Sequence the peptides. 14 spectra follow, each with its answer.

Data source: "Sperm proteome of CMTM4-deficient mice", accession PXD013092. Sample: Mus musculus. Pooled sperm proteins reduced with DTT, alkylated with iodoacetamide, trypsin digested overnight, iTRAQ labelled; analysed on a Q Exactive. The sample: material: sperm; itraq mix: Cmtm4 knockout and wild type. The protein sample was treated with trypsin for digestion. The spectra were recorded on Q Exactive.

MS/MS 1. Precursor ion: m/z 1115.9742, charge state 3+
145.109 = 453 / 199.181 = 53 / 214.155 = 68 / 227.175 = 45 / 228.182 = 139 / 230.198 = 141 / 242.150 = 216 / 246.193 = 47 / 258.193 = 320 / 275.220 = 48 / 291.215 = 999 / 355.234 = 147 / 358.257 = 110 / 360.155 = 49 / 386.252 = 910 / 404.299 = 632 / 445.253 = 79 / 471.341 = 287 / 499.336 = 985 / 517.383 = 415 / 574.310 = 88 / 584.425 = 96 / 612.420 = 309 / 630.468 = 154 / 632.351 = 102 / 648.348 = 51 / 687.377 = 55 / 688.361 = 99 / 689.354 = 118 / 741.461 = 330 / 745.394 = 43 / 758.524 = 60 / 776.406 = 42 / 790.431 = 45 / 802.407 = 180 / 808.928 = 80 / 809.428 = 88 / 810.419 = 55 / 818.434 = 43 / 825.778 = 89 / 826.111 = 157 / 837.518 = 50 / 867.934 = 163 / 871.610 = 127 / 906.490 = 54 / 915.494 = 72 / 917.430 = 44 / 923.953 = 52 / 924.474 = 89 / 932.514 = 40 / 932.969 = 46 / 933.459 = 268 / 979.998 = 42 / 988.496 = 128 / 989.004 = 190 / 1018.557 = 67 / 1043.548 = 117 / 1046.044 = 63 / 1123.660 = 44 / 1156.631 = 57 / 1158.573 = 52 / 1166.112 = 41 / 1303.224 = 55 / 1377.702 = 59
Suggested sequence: (itraq4)-LQLLEPFDK(itraq4)WDGK(itraq4)DLEDLQILIK(itraq4)
Confidence: high
Not ruled out: none found
Peak assignments:
- 145.109: whole tag
- 199.181: int. LL-CO
- 214.155: int. QL-CO
- 227.175: int. LL
- 230.198: a1
- 242.150: int. QL
- 258.193: b1
- 291.215: y1
- 355.234: int. QLL
- 358.257: a2
- 360.155: int. PFD
- 386.252: b2
- 404.299: y2
- 445.253: int. DGK(itraq4)
- 471.341: a3
- 499.336: b3
- 517.383: y3
- 574.310: int. DK(itraq4)W
- 584.425: a4
- 612.420: b4
- 630.468: y4
- 632.351: int. PFDK(itraq4)
- 741.461: b5
- 758.524: y5
- 818.434: int. PFDK(itraq4)W
- 871.610: y6
- 933.459: int. PFDK(itraq4)WD
- 1123.660: y15++
- 1303.224: y18++

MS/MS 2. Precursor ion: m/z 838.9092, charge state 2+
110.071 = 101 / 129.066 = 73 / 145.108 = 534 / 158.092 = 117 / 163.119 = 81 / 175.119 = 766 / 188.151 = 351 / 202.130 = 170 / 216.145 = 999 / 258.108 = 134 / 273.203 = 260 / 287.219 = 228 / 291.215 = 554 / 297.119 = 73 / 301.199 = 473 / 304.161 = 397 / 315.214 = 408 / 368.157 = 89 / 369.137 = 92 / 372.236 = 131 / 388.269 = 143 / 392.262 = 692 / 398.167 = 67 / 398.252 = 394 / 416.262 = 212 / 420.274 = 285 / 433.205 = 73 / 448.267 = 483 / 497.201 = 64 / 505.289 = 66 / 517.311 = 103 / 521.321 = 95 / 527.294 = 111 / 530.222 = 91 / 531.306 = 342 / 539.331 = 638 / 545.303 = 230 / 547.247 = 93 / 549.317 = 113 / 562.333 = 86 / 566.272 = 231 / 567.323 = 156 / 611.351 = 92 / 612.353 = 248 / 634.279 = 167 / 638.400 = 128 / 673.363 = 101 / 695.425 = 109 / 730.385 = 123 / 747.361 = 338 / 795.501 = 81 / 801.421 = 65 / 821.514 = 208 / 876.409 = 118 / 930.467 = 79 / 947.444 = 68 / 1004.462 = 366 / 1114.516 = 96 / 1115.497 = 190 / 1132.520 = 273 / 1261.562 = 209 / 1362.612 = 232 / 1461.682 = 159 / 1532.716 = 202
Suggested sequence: (itraq4)-AVTEQGAELSNEER
Confidence: high
Not ruled out: none found
Peak assignments:
- 129.066: int. GA
- 145.108: whole tag
- 158.092: y1-NH3
- 175.119: y1
- 188.151: a1
- 216.145: b1
- 258.108: int. EQ
- 287.219: a2
- 304.161: y2
- 315.214: b2
- 388.269: a3
- 398.252: b3-H2O
- 416.262: b3
- 433.205: y3
- 517.311: a4
- 527.294: b4-H2O
- 530.222: y4-NH3
- 545.303: b4
- 547.247: y4
- 634.279: y5
- 673.363: b5
- 730.385: b6
- 747.361: y6
- 801.421: b7
- 876.409: y7
- 930.467: b8
- 947.444: y8
- 1004.462: y9
- 1114.516: y10-H2O
- 1115.497: y10-NH3
- 1132.520: y10
- 1261.562: y11
- 1362.612: y12
- 1461.682: y13

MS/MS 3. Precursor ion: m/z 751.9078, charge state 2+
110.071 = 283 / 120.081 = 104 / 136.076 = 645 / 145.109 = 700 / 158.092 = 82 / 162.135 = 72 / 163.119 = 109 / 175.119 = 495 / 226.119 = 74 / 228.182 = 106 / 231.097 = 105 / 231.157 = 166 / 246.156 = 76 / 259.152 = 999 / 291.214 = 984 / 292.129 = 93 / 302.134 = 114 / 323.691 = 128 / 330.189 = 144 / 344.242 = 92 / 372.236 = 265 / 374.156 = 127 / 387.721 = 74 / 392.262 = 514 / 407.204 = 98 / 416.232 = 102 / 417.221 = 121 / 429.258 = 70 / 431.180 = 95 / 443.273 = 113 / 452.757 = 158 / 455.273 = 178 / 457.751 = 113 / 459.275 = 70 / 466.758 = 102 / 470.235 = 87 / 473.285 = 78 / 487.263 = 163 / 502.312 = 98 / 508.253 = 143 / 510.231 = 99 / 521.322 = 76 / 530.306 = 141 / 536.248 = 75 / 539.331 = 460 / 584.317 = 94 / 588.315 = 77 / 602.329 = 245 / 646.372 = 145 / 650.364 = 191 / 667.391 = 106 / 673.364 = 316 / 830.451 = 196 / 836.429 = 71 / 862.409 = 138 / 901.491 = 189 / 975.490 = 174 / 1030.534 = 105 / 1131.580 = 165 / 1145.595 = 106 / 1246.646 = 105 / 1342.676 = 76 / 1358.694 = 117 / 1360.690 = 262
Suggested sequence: (itraq4)-NITEAYQFTK(itraq4)
Confidence: high
Not ruled out: none found
Peak assignments:
- 120.081: immonium F
- 136.076: immonium Y
- 145.109: whole tag
- 231.097: int. TE
- 231.157: a1
- 259.152: b1
- 291.214: y1
- 292.129: int. YQ
- 302.134: int. TEA
- 344.242: a2
- 372.236: b2
- 392.262: y2
- 455.273: b3-H2O
- 473.285: b3
- 510.231: int. AYQF
- 521.322: y3-H2O
- 539.331: y3
- 584.317: b4-H2O
- 602.329: b4
- 650.364: y4-NH3
- 667.391: y4
- 673.364: b5
- 830.451: y5
- 836.429: b6
- 901.491: y6
- 1030.534: y7
- 1131.580: y8

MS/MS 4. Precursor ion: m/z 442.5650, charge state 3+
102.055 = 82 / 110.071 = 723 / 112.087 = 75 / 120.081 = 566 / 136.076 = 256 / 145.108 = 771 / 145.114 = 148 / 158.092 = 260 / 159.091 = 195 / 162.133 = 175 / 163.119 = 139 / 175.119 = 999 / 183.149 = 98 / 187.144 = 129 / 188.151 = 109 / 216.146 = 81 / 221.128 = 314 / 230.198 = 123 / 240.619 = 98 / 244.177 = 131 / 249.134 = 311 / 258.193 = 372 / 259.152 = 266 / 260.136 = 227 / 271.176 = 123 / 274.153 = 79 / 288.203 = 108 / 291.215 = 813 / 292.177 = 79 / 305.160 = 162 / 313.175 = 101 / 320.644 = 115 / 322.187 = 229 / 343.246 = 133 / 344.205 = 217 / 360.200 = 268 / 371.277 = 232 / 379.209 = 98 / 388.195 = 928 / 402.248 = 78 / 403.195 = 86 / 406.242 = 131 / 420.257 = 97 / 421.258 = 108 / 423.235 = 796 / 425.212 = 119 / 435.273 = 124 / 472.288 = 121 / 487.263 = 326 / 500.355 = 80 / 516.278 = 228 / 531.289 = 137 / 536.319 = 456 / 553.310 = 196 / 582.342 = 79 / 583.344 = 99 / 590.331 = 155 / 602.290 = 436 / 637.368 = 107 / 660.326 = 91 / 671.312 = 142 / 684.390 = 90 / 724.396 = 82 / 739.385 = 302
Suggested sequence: (itraq4)-NEVDSTLTFR
Confidence: high
Not ruled out: none found
Peak assignments:
- 102.055: immonium E
- 112.087: immonium R-NH3
- 120.081: immonium F
- 145.108: whole tag
- 158.092: y1-NH3
- 175.119: y1
- 259.152: b1
- 305.160: y2-NH3
- 322.187: y2
- 360.200: a2
- 388.195: b2
- 423.235: y3
- 487.263: b3
- 536.319: y4
- 602.290: b4
- 637.368: y5
- 671.312: b5-H2O
- 724.396: y6

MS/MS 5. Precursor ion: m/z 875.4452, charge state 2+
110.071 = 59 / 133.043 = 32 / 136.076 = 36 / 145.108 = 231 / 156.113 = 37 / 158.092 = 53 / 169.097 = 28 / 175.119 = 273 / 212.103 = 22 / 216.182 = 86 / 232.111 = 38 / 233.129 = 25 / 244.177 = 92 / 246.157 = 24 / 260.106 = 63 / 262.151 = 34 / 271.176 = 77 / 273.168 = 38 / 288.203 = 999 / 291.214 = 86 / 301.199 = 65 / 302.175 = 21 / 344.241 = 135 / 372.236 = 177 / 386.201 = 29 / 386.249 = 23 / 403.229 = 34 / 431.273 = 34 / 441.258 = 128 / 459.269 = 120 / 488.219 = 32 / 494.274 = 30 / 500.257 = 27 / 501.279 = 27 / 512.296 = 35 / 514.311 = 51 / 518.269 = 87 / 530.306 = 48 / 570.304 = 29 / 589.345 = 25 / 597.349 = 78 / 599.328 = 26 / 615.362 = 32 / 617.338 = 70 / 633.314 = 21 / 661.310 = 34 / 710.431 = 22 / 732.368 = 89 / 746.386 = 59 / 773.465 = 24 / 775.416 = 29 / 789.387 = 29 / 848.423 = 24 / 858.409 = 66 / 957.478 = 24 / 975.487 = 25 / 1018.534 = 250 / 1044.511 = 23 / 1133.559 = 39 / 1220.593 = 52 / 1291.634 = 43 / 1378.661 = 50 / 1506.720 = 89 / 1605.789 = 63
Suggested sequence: (itraq4)-VGASASDGSVC(cam)VLDLR
Confidence: high
Not ruled out: none found
Peak assignments:
- 133.043: immonium C(cam)
- 145.108: whole tag
- 158.092: y1-NH3
- 175.119: y1
- 216.182: a1
- 232.111: int. VC(cam)-CO
- 244.177: b1
- 260.106: int. VC(cam)
- 271.176: y2-NH3
- 288.203: y2
- 301.199: b2
- 344.241: a3
- 372.236: b3
- 386.201: y3-NH3
- 403.229: y3
- 431.273: a4
- 441.258: b4-H2O
- 459.269: b4
- 488.219: int. C(cam)VLD
- 512.296: b5-H2O
- 530.306: b5
- 589.345: a6
- 599.328: b6-H2O
- 617.338: b6
- 732.368: b7
- 775.416: y6
- 789.387: b8
- 858.409: b9-H2O
- 957.478: b10-H2O
- 975.487: b10
- 1018.534: y9
- 1133.559: y10
- 1220.593: y11
- 1291.634: y12
- 1378.661: y13
- 1506.720: y15

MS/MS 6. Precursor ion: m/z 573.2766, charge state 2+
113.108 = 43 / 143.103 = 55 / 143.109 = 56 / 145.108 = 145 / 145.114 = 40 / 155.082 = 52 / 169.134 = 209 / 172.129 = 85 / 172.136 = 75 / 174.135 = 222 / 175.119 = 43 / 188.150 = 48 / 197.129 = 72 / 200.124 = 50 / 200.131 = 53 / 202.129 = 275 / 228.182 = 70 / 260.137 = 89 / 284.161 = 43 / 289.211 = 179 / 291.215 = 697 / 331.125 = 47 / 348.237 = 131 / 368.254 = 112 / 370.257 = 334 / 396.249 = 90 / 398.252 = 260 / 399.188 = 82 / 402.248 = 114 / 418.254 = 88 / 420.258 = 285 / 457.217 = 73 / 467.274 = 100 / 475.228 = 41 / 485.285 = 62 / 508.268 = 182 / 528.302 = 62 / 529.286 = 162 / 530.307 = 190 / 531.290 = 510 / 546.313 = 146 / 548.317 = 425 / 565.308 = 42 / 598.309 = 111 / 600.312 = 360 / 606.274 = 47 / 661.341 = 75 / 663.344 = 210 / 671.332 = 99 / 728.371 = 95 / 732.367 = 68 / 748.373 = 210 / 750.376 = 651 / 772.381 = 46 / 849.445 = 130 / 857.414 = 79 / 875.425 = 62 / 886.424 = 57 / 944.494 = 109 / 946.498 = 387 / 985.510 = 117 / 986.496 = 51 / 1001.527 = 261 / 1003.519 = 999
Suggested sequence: (itraq4)-DNTYC(cam)GK(itraq4)
Confidence: fairly high
Not ruled out: none found
Peak assignments:
- 145.108: whole tag
- 260.137: b1
- 291.215: y1
- 348.237: y2
- 457.217: b3-H2O
- 475.228: b3
- 508.268: y3
- 671.332: y4
- 772.381: y5
- 886.424: y6

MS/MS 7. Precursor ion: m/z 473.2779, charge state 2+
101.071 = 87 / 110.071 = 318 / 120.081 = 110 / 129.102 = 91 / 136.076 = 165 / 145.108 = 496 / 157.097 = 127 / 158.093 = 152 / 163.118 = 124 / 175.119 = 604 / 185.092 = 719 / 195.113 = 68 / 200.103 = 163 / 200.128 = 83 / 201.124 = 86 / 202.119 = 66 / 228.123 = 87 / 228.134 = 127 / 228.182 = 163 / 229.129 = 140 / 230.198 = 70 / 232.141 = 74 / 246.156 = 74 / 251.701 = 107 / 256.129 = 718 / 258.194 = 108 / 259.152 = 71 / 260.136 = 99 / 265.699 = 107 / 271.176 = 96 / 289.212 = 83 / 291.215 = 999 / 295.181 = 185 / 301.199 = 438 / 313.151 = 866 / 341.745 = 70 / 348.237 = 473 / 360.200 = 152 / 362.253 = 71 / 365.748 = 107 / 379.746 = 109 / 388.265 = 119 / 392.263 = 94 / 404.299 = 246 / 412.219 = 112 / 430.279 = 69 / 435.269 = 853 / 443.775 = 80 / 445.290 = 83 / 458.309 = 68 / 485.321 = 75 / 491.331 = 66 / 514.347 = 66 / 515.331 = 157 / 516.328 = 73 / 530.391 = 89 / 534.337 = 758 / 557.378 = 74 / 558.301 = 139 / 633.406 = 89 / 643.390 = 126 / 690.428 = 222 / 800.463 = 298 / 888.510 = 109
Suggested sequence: (ac)-AAAGVVSGK(itraq4)
Confidence: high
Not ruled out: none found
Peak assignments:
- 145.108: whole tag
- 157.097: a2
- 185.092: b2
- 200.103: int. AAG
- 228.134: a3
- 256.129: b3
- 291.215: y1
- 313.151: b4
- 348.237: y2
- 412.219: b5
- 435.269: y3
- 516.328: y4-H2O
- 534.337: y4
- 633.406: y5
- 690.428: y6

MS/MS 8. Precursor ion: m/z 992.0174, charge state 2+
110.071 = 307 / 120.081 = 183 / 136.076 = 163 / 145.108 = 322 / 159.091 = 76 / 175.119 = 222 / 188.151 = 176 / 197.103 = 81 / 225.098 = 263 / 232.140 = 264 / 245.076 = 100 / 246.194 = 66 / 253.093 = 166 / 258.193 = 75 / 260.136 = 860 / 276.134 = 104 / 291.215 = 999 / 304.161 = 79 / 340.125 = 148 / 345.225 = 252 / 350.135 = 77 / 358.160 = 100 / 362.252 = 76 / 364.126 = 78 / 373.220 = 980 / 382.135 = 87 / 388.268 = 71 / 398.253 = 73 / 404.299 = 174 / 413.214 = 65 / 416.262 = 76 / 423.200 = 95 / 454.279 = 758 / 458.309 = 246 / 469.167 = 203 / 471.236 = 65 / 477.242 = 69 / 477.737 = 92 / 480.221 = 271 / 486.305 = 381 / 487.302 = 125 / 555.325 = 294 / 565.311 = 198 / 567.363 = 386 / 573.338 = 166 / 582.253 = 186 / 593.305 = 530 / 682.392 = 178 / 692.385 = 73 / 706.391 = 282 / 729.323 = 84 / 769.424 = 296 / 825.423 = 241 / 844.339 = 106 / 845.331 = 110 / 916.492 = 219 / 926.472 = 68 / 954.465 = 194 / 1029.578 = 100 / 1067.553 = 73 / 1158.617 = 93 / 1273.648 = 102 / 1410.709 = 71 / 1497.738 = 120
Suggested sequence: (itraq4)-DLISHDELFSDIYK(itraq4)
Confidence: high
Not ruled out: none found
Peak assignments:
- 110.071: immonium H
- 120.081: immonium F
- 136.076: immonium Y
- 145.108: whole tag
- 197.103: int. SH-CO
- 225.098: int. SH
- 232.140: a1
- 245.076: int. DE
- 253.093: int. HD
- 260.136: b1
- 291.215: y1
- 340.125: int. SHD
- 345.225: a2
- 350.135: int. FSD
- 358.160: int. DEL
- 364.126: int. HDE-H2O
- 373.220: b2
- 382.135: int. HDE
- 454.279: y2
- 458.309: a3
- 469.167: int. SHDE
- 477.737: b7++
- 486.305: b3
- 555.325: b4-H2O
- 567.363: y3
- 573.338: b4
- 682.392: y4
- 692.385: b5-H2O
- 769.424: y5
- 825.423: b6
- 916.492: y6
- 926.472: a7
- 954.465: b7
- 1029.578: y7
- 1067.553: b8
- 1158.617: y8
- 1273.648: y9
- 1410.709: y10
- 1497.738: y11

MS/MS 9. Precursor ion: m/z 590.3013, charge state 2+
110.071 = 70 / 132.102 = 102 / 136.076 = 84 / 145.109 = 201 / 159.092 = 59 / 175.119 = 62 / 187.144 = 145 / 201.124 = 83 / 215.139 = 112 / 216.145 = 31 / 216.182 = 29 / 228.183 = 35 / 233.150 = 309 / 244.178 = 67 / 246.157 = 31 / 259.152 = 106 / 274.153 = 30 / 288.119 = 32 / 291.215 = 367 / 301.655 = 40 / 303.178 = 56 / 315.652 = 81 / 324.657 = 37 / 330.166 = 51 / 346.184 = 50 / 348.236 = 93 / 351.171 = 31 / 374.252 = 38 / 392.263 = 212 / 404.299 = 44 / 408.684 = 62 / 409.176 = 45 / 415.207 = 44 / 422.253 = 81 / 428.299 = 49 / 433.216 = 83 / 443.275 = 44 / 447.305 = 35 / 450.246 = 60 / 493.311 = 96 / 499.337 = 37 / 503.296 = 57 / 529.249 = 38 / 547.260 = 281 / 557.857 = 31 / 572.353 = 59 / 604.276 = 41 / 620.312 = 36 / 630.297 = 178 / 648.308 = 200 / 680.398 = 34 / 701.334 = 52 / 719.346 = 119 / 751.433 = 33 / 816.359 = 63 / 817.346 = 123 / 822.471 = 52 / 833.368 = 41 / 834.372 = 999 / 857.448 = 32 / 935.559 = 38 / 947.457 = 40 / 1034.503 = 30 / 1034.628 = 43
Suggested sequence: (itraq4)-NSSNTADITI
Confidence: high
Not ruled out: none found
Peak assignments:
- 132.102: y1
- 145.109: whole tag
- 215.139: y2-H2O
- 216.145: y2-H2O isotope
- 233.150: y2
- 259.152: b1
- 288.119: int. TAD
- 330.166: int. DIT
- 346.184: b2
- 415.207: b3-H2O
- 433.216: b3
- 529.249: b4-H2O
- 547.260: b4
- 620.312: a5
- 630.297: b5-H2O
- 648.308: b5
- 701.334: b6-H2O
- 719.346: b6
- 816.359: b7-H2O
- 817.346: b7-NH3
- 834.372: b7
- 947.457: b8

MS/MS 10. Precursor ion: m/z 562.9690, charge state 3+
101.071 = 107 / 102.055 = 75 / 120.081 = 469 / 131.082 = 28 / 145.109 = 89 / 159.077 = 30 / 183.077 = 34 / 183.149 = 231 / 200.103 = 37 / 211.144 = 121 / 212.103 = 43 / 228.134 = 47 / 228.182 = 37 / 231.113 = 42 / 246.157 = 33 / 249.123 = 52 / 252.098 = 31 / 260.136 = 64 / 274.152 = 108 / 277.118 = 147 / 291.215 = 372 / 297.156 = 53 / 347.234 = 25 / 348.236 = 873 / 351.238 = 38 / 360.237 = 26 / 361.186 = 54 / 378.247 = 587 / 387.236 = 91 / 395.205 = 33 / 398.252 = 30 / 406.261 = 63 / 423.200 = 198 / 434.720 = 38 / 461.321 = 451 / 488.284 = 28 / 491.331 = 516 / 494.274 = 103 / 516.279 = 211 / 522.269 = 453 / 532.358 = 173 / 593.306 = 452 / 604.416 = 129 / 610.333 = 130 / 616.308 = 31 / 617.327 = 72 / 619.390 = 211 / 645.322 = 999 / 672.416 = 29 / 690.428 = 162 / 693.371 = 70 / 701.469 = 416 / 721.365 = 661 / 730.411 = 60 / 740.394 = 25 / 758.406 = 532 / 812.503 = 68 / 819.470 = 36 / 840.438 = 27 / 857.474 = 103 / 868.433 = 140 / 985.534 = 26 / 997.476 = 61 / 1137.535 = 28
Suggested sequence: (itraq4)-DYVAQFEASALGK(itraq4)
Confidence: high
Not ruled out: none found
Peak assignments:
- 101.071: immonium Q
- 102.055: immonium E
- 120.081: immonium F
- 131.082: int. AS-CO
- 145.109: whole tag
- 159.077: int. AS
- 200.103: int. AQ
- 249.123: int. FE-CO
- 260.136: b1
- 277.118: int. FE
- 291.215: y1
- 348.236: y2
- 395.205: a2
- 423.200: b2
- 461.321: y3
- 494.274: a3
- 522.269: b3
- 532.358: y4
- 593.306: b4
- 619.390: y5
- 672.416: y6-H2O
- 690.428: y6
- 693.371: a5
- 721.365: b5
- 819.470: y7
- 840.438: a6
- 868.433: b6
- 997.476: b7
- 1137.535: b9-H2O

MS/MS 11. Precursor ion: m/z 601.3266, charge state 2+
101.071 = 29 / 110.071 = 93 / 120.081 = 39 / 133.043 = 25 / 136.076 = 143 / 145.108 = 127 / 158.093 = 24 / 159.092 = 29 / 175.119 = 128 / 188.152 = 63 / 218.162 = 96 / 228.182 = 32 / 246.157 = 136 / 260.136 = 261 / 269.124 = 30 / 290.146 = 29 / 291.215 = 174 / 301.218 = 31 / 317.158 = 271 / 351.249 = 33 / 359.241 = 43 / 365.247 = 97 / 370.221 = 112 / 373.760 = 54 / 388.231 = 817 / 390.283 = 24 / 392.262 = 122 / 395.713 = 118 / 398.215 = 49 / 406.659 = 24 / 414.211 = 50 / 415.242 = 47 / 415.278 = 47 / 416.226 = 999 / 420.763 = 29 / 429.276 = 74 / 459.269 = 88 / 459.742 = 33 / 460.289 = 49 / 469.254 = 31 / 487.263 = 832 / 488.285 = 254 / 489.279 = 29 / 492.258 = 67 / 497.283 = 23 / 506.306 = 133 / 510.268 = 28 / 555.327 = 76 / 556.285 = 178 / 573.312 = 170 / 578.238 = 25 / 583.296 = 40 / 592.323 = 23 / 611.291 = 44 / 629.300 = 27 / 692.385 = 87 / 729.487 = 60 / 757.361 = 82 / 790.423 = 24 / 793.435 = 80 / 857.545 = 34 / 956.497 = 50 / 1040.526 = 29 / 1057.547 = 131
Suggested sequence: (itraq4)-TYTWNTK(itraq4)
Confidence: high
Not ruled out: none found
Peak assignments:
- 136.076: immonium Y
- 145.108: whole tag
- 159.092: immonium W
- 218.162: a1
- 246.157: b1
- 291.215: y1
- 392.262: y2
- 489.279: y3-NH3
- 492.258: b3-H2O
- 506.306: y3
- 510.268: b3
- 592.323: prec-H2O++
- 692.385: y4
- 793.435: y5
- 956.497: y6

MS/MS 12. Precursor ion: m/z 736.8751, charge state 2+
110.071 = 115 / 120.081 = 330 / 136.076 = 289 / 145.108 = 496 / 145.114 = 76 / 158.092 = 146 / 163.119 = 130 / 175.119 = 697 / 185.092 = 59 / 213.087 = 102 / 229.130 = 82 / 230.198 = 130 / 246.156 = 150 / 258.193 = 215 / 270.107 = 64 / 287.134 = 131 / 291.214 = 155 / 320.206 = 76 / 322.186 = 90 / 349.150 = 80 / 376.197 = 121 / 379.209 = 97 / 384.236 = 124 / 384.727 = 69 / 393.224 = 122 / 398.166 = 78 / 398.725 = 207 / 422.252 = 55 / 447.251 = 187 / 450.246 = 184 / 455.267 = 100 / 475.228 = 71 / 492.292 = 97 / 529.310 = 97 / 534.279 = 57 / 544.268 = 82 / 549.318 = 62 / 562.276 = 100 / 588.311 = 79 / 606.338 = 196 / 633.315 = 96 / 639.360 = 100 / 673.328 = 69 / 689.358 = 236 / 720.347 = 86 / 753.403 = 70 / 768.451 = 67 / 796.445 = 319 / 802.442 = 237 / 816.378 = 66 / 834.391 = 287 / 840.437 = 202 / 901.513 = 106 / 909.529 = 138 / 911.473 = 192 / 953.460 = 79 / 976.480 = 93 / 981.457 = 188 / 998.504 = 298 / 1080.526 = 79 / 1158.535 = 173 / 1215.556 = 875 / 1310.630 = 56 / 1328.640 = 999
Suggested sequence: (itraq4)-LGC(cam)SASNFVFAR
Confidence: high
Not ruled out: none found
Peak assignments:
- 120.081: immonium F
- 145.108: whole tag
- 158.092: y1-NH3
- 175.119: y1
- 229.130: y2-NH3
- 230.198: a1
- 246.156: y2
- 258.193: b1
- 349.150: int. SNF
- 376.197: y3-NH3
- 393.224: y3
- 447.251: a3
- 492.292: y4
- 534.279: a4
- 544.268: b4-H2O
- 562.276: b4
- 633.315: b5
- 639.360: y5
- 720.347: b6
- 753.403: y6
- 816.378: b7-H2O
- 834.391: b7
- 840.437: y7
- 911.473: y8
- 953.460: a8
- 981.457: b8
- 998.504: y9
- 1080.526: b9
- 1158.535: y10
- 1215.556: y11

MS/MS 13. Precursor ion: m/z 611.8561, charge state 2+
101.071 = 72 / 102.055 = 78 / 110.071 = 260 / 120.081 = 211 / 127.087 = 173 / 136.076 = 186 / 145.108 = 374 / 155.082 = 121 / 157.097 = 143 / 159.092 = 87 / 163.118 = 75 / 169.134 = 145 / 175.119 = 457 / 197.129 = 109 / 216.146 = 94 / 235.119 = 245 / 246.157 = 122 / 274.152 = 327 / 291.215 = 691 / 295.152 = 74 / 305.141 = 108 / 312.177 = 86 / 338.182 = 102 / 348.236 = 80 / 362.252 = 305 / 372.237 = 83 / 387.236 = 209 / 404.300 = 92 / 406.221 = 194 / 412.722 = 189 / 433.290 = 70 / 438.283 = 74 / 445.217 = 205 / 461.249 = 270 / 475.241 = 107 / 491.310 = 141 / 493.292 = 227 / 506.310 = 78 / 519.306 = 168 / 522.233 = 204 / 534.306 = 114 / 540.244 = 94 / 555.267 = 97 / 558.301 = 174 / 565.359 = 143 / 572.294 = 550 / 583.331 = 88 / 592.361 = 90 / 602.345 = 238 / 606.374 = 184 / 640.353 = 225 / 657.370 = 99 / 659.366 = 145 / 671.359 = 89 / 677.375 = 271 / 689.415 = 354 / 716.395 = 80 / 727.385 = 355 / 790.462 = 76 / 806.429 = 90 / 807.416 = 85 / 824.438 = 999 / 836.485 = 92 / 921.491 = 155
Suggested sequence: (itraq4)-EIFPVMAK(itraq4)
Confidence: high
Not ruled out: none found
Peak assignments:
- 102.055: immonium E
- 120.081: immonium F
- 145.108: whole tag
- 246.157: a1
- 274.152: b1
- 291.215: y1
- 362.252: y2
- 387.236: b2
- 475.241: int. FPVM
- 493.292: y3
- 506.310: a3
- 534.306: b3
- 592.361: y4
- 689.415: y5
- 836.485: y6

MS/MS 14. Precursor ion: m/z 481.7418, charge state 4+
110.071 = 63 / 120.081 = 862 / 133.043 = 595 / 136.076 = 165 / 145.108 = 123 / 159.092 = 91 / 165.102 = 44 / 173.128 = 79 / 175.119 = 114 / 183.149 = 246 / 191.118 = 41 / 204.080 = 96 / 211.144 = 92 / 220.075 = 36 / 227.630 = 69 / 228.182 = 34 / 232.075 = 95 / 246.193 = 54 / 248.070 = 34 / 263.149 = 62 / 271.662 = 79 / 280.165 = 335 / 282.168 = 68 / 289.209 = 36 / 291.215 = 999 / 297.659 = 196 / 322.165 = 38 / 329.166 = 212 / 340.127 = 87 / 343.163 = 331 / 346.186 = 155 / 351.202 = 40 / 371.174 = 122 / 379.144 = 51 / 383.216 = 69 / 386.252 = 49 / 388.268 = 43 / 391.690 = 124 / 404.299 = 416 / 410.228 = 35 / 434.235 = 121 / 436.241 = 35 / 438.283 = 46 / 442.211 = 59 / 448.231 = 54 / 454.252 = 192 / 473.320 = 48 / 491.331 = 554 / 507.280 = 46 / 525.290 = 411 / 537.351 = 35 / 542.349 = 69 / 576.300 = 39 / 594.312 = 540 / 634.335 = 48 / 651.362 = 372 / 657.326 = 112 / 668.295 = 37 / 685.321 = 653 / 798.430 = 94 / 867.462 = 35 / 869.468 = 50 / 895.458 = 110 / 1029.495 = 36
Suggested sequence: (itraq4)-HTAAC(cam)PLC(cam)AFC(cam)SLK(itraq4)
Confidence: high
Not ruled out: none found
Peak assignments:
- 110.071: immonium H
- 120.081: immonium F
- 133.043: immonium C(cam)
- 145.108: whole tag
- 183.149: int. PL-CO
- 204.080: int. AC(cam)-CO
- 211.144: int. PL
- 220.075: int. C(cam)S-CO
- 227.630: b3++
- 232.075: int. AC(cam)
- 248.070: int. C(cam)S
- 263.149: b4++
- 282.168: b1
- 291.215: y1
- 343.163: b5++
- 371.174: int. C(cam)PL
- 379.144: int. C(cam)AF
- 383.216: b2
- 391.690: b6++
- 404.299: y2
- 436.241: b3-H2O
- 442.211: int. AC(cam)PL
- 448.231: b7++
- 454.252: b3
- 473.320: y3-H2O
- 491.331: y3
- 507.280: b4-H2O
- 525.290: b4
- 634.335: y4-NH3
- 651.362: y4
- 657.326: a5
- 685.321: b5
- 798.430: y5
- 867.462: a7
- 869.468: y6
- 895.458: b7
- 1029.495: y7